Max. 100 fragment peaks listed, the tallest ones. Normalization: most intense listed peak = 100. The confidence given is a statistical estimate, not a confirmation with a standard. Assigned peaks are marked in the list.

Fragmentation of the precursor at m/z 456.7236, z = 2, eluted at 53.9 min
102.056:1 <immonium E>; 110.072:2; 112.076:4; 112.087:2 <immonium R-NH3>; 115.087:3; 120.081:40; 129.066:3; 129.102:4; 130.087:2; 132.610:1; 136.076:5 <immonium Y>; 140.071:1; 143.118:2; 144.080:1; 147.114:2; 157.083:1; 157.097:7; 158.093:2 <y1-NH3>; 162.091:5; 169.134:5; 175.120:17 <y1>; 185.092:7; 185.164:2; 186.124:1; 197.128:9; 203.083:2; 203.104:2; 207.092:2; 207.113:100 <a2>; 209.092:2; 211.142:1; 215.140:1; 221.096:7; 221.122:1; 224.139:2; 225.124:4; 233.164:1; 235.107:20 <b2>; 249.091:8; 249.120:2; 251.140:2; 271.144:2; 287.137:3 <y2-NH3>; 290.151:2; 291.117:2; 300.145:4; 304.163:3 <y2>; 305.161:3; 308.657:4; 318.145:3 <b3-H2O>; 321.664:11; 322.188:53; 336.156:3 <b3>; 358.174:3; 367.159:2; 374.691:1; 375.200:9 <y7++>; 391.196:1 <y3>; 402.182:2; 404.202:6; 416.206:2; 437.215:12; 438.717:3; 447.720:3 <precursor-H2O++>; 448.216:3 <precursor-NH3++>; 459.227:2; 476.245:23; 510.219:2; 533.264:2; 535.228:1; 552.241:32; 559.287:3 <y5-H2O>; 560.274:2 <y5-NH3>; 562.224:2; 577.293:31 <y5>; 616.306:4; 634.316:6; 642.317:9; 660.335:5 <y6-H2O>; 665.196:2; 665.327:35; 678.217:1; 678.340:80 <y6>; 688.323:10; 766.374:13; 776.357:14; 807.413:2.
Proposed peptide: YATSVSER, moderate, 80%
Precursor neutral mass: 911.433 Da

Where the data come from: The sample comes from Mus musculus. Digest: trypsin. Fragmentation by HCD; spectra measured on Orbitrap Exploris 480.